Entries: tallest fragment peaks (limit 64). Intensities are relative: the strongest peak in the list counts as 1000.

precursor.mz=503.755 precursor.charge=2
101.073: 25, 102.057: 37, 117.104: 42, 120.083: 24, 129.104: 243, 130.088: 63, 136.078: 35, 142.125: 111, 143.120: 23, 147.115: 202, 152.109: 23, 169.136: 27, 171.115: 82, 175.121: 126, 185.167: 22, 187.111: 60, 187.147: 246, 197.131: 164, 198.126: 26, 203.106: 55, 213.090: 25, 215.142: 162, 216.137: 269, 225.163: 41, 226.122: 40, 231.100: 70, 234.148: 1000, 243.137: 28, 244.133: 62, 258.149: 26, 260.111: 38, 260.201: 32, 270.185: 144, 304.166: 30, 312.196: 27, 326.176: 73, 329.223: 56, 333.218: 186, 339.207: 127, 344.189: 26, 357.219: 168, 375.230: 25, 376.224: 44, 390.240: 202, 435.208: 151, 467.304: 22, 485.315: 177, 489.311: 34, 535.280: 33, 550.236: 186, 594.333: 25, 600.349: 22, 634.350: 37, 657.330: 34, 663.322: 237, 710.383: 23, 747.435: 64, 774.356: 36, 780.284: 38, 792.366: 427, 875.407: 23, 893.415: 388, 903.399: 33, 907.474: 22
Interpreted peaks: 175.121 -> y1 +R, 304.166 -> y2 +E, 435.208 -> y3 +M, 550.236 -> y4 +D, 663.322 -> y5 +I, 792.366 -> y6 +E, 893.415 -> y7 +T, 215.142 -> b2 +IT, 344.189 -> b3 +E, 774.356 -> y6-H2O, 875.407 -> y7-H2O, 197.131 -> b2-H2O, 326.176 -> b3-H2O, 187.147 -> a2, 102.057 -> immonium E
Peptide candidates:
1. ITEIDMER, 99%
PTMs: none
Explained intensity: 35%
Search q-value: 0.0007
Organism: Carnobacterium divergens
Measured neutral mass: 1005.495 Da

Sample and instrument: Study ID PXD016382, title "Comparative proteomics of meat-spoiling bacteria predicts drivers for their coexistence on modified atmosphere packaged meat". The sample: material: bacterial cells; medium: meat simulation medium; time: exponential growth phase. Proteolysis: trypsin. The instrument was Q Exactive HF-X, and the fragmentation method was HCD.